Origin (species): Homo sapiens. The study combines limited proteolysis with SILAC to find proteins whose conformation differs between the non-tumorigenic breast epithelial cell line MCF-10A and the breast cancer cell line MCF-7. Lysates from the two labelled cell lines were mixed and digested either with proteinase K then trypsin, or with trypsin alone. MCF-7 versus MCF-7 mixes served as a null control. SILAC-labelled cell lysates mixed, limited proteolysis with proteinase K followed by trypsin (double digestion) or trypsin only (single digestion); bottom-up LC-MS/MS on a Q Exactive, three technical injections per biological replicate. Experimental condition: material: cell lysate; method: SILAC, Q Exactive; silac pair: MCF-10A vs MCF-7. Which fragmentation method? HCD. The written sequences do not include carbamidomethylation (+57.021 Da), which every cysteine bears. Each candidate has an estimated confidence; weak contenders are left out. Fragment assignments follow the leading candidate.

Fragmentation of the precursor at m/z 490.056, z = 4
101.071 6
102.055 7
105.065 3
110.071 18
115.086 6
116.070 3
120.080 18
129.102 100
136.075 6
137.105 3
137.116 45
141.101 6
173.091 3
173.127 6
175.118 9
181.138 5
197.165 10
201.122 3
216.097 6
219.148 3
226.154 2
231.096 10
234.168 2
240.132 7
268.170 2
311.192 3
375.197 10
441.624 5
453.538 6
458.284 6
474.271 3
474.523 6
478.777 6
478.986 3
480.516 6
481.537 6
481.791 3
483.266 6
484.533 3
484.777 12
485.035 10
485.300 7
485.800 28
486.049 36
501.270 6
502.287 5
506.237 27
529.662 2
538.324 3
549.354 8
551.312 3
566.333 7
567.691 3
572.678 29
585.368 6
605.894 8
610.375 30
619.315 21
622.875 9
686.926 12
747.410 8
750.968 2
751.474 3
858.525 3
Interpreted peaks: 101.071 [immonium Q], 102.055 [immonium E], 375.197 [y3], 458.284 [y11+++], 485.800 [p-NH3++++], 486.049 [p-NH3++++ isotope], 502.287 [y8++], 506.237 [y4], 566.333 [y9++], 572.678 [y14+++], 585.368 [b5], 605.894 [b10++], 610.375 [y15+++], 619.315 [y5], 622.875 [y10++], 686.926 [y11++], 747.410 [y6], 750.968 [y12++], 751.474 [y12++ isotope], 858.525 [y14++]
ID: KISQKKLKKQKLMARE (high)
Modified residues: none
Matched intensity: 41%
Species: Homo sapiens
Order taken from the database: S3-Q4, K9-Q10, A14-E16